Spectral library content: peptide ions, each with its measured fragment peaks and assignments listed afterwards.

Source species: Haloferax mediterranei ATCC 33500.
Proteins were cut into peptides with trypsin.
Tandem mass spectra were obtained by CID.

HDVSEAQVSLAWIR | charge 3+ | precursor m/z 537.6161
[55.053]=108
[56.049]=56
[60.043]=109 (immonium S)
[70.064]=118
[72.080]=999 (immonium V)
[84.043]=288 (immonium E-H2O)
[86.095]=471 (immonium L/I)
[101.071]=336 (immonium Q)
[110.068]=127
[120.078]=73
[129.061]=144
[170.097]=59
[173.127]=117 (SL-CO internal)
[175.123]=107
[185.163]=58
[187.105]=71
[200.101]=233 (AQ internal)
[201.122]=59 (SL internal)
[244.130]=57
[249.614]=55
[253.093]=61 (b2)
[258.143]=57
[272.159]=70 (SLA internal)
[275.613]=81 (b5-H2O(2+))
[284.621]=55 (b5(2+))
[288.130]=105
[320.138]=114 (b6(2+))
[322.188]=94
[325.144]=55
[344.126]=92
[352.161]=69 (b3)
[384.164]=137 (b7(2+))
[411.231]=67
[419.474]=70
[422.756]=85 (y7(2+))
[433.701]=149 (b8(2+))
[438.231]=64
[441.199]=82
[459.701]=102
[468.211]=86 (b9-H2O(2+))
[468.723]=67
[474.281]=260 (y3)
[478.272]=90 (y8-NH3(2+))
[479.282]=131
[505.703]=57
[508.148]=134
[513.319]=63
[520.274]=69
[526.266]=61
[528.744]=71
[529.160]=305
[533.672]=57
[545.318]=502 (y4)
[568.233]=205 (b5)
[639.273]=151 (b6)
[640.304]=68
[643.765]=72
[658.406]=267 (y5)
[745.433]=549 (y6)
[767.332]=438 (b7)
[786.307]=118
[844.497]=90 (y7)
[845.502]=104
[935.421]=89 (b9-H2O)
Assignment confidence: 99%

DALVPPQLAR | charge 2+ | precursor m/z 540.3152
[64.015]=68
[70.064]=62 (immonium P)
[72.079]=50 (immonium V)
[84.081]=26
[86.096]=476 (immonium L/I)
[134.991]=41
[143.488]=24
[149.033]=41
[159.073]=40
[163.072]=98
[175.118]=162 (y1)
[177.113]=64
[185.164]=57
[187.071]=171 (b2)
[194.991]=62
[199.144]=62
[212.031]=49
[213.156]=102
[214.113]=81
[227.325]=24
[228.136]=67
[255.135]=49
[273.154]=25
[282.135]=39
[284.134]=24
[284.574]=103
[300.155]=999 (b3)
[319.027]=34
[331.198]=93
[339.197]=87
[341.206]=297 (y6(2+))
[341.704]=35
[354.199]=49
[371.229]=74 (a4)
[380.997]=22
[399.221]=145 (b4)
[399.319]=25
[425.275]=27
[436.250]=28
[458.266]=65
[469.275]=23
[487.304]=48 (y4)
[495.848]=87
[496.491]=37
[513.323]=35
[531.726]=72
[535.783]=35
[584.349]=52 (y5)
[594.291]=63
[595.189]=59
[604.254]=23
[618.756]=44
[619.942]=81
[635.881]=22
[660.616]=63
[660.821]=74
[681.401]=999 (y6)
[688.334]=24
[689.866]=44
[780.471]=182 (y7)
[782.635]=27
[854.286]=26
[894.458]=27
[1060.880]=32
Assignment confidence: 99%